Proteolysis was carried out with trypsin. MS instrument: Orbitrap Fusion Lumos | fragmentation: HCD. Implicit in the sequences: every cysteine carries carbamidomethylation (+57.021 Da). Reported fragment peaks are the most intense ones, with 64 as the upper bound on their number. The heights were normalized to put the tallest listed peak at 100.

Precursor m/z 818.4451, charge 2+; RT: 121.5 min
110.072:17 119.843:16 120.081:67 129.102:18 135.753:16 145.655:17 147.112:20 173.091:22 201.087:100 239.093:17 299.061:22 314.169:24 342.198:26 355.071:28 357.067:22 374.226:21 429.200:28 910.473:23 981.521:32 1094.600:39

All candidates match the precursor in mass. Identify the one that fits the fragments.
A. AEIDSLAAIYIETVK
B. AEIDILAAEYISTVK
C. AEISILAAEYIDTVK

Selected: B, AEIDILAAEYISTVK. Matching b and y ions: 4 for A, 7 for B and 3 for C.

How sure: confident, 99%
Peak annotations: 147.112 (y1); 910.473 (y8); 981.521 (y9); 1094.600 (y10); 201.087 (b2); 314.169 (b3); 429.200 (b4); 129.102 (y1-H2O); 173.091 (a2); 342.198 (internal IDI)